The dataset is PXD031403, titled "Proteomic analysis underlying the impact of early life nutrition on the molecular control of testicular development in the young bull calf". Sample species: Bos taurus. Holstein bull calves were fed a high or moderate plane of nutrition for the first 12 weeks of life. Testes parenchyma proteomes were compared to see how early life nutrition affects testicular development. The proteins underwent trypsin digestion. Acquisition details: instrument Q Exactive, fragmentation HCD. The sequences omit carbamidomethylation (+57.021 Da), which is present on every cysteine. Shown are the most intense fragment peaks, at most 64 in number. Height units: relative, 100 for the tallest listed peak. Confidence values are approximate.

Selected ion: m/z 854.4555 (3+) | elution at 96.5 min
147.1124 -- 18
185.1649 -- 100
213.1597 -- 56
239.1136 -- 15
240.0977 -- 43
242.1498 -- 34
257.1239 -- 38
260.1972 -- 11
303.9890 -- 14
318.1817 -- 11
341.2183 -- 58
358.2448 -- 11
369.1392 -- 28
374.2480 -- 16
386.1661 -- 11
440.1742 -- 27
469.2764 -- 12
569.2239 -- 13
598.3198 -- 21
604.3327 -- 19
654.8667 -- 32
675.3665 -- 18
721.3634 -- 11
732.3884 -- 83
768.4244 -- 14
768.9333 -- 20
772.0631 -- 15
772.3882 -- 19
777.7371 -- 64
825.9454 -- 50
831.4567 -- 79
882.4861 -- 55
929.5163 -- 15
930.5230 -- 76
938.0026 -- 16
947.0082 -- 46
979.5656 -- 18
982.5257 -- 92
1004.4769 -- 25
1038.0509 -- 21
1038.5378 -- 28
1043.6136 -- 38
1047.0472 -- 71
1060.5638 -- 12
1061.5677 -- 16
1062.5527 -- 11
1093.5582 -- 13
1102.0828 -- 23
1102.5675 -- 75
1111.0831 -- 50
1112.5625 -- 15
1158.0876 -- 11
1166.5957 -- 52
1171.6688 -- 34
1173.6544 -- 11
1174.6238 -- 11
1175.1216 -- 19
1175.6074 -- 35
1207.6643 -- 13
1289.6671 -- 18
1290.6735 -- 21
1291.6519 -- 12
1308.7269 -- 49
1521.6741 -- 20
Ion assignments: y1+ at 147.1124 | a2+ at 185.1649 | b2+ at 213.1597 | internal-LQ at 242.1498 | internal-QQ at 257.1239 | y2+ at 260.1972 | b3+ at 341.2183 | internal-QQE at 386.1661 | b4+ at 469.2764 | b5+ at 598.3198 | y5+ at 604.3327 | y12++ at 654.8667 | y6+ at 675.3665 | y7+ at 732.3884 | y14++ at 768.4244 | y15++ at 825.9454 | y8+ at 831.4567 | y16++ at 882.4861 | y9+ at 930.5230 | y17-H2O++ at 938.0026 | y17++ at 947.0082 | y18++ at 982.5257 | y19-H2O++ at 1038.0509 | y19-NH3++ at 1038.5378 | y10+ at 1043.6136 | y19++ at 1047.0472 | y20-NH3++ at 1102.5675 | y20++ at 1111.0831 | y21-NH3++ at 1166.5957 | y11+ at 1171.6688 | y12+ at 1308.7269
Matches:
  VLQQEAEIDNIHQLVVGATENIK (near certain)
Elemental formula: C111H185N31O38 | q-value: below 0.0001 | From protein: Syntaxin-18 (STX18, A5PJR7) | Species: Bos taurus